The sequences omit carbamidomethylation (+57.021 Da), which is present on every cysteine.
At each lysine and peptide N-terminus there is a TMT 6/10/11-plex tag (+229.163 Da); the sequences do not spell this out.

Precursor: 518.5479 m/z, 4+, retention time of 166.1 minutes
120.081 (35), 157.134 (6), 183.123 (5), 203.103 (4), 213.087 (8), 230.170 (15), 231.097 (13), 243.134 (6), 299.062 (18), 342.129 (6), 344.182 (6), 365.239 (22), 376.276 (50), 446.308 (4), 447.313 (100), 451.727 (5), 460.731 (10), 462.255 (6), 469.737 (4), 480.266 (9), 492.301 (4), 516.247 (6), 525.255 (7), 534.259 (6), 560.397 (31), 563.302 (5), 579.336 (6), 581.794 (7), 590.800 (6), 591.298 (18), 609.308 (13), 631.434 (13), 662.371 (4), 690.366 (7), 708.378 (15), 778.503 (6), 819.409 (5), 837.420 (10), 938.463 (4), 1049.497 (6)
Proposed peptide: ESYVETELIFALAK (confidence 0.99)
PTMs: only the fixed ones | Molecular formula: C91[13C]8H157N17[15N]2O28 | Monoisotopic mass: 2070.1655 Da | Backbone bonds with an ion: 9 of 13 | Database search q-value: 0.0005 | Observed mass: 2070.162 Da
Peak labels: imm. F 120.08 | internal ET-CO 203.10 | internal ET-H2O 213.09 | cleaved tag 230.17 | internal ET 231.10 | internal EL 243.13 | internal TEL 344.18 | y1 376.28 | y2 447.31 | y3 560.40 | b3-H2O 591.30 | b3 609.31 | y4 631.43 | b4-H2O 690.37 | b4 708.38 | y5 778.50 | b5-H2O 819.41 | b5 837.42 | b6 938.46 | b7-H2O 1049.50

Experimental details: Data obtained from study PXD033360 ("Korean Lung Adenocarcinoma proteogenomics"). The origin of the sample is Homo sapiens. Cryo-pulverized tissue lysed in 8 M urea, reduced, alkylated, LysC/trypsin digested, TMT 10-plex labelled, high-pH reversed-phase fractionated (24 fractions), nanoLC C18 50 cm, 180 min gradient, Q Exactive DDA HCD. Experimental condition: material: lung tissue; clinical group: never-smoker lung adenocarcinoma without EGFR or ALK alteration; extract: tryptic peptides, high-pH reversed-phase fraction, global proteome; fraction: 2. The protease here was trypsin. Setup: Q Exactive, HCD.